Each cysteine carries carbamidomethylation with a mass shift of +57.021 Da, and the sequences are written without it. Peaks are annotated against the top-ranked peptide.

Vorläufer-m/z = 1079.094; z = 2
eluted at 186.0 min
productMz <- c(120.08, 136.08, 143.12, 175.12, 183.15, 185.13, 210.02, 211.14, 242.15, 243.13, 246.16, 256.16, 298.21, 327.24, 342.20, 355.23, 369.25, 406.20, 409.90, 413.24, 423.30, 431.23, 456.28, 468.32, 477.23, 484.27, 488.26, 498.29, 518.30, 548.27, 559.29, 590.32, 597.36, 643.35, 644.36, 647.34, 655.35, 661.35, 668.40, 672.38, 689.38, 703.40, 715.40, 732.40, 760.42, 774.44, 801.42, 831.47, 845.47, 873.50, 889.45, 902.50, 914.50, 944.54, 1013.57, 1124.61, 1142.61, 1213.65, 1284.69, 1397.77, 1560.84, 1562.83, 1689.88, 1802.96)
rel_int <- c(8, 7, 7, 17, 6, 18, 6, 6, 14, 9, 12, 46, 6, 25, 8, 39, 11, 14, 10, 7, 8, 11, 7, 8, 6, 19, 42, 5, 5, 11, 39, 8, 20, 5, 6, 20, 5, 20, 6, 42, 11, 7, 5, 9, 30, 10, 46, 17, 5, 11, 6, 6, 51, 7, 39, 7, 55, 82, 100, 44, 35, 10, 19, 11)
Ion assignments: 136.08 is Y immonium, 175.12 is y(1), 185.13 is b(2), 242.15 is internal-AAV, 243.13 is internal-LE, 246.16 is y(2), 256.16 is b(3), 327.24 is a(4), 342.20 is internal-VLE, 355.23 is b(4), 406.20 is internal-LEY, 413.24 is internal-AVLE, 431.23 is y(4), 468.32 is b(5), 488.26 is y(5), 498.29 is y(10)-H2O++, 559.29 is y(6), 597.36 is b(6), 655.35 is y(7)-NH3, 672.38 is y(7), 760.42 is b(7), 801.42 is y(8), 873.50 is b(8), 914.50 is y(9), 944.54 is b(9), 1013.57 is y(10), 1124.61 is y(11)-H2O, 1142.61 is y(11), 1213.65 is y(12), 1284.69 is y(13), 1397.77 is y(14), 1560.84 is y(15), 1689.88 is y(16), 1802.96 is y(17)
ID: LAAVLEYLAAEVLELAGNAAR
Confidence: 0.99
Other contenders: none
Modifications: none
Share of listed intensity explained: 77%
Bond coverage: 18 of 20
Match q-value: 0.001

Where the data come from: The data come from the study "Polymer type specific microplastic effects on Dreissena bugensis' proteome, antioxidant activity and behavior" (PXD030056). Source organism: Dreissena rostriformis bugensis. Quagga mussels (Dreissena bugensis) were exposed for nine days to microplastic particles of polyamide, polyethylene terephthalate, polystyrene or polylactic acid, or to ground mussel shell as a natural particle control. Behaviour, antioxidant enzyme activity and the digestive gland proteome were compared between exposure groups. The protein sample was treated with trypsin for digestion. MS/MS acquired on Q Exactive HF-X.